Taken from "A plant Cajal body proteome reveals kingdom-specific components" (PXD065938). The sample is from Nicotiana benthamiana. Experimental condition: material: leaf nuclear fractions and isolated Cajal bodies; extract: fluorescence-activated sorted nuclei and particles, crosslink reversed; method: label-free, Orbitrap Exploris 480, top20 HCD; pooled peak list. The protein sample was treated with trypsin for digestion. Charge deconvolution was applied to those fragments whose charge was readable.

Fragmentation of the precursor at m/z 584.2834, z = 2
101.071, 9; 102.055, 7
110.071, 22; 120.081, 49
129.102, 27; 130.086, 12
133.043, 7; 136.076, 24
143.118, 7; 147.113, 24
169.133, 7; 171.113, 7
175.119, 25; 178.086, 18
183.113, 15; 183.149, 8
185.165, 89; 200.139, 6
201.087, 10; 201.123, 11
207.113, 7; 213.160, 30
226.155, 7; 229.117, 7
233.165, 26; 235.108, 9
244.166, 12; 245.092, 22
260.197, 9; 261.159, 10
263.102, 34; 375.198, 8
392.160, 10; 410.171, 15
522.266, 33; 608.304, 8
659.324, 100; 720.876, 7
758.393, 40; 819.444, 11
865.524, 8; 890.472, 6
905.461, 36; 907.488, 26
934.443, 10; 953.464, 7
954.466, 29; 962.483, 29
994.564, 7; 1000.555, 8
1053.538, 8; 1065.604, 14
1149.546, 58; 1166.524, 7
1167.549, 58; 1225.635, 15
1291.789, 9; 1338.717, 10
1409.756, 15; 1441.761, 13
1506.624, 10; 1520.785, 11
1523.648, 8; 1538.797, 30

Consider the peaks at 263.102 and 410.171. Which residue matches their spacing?
Gap of 147.069 observed, consistent with residue mass 147.068 for phenylalanine (F).

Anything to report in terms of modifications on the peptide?
Yes. What should be reported: acetylation on the N-terminus.

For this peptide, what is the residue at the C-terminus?
Arginine (R).

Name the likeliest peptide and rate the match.
* (ac)-YGFVHFAER (0.85)
* anything else (0.15)

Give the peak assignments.
102.055 immonium E; 110.071 immonium H; 120.081 immonium F; 136.076 immonium Y; 175.119 y1; 178.086 a1; 235.108 a2; 245.092 b2-H2O; 263.102 b2; 375.198 y3; 392.160 b3-H2O; 410.171 b3; 522.266 y4; 659.324 y5; 758.393 y6; 905.461 y7; 962.483 y8; 1167.549 p

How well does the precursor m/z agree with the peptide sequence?
Error in ppm: +1.2 (calculated m/z 584.2827).

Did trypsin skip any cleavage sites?
Count: 0.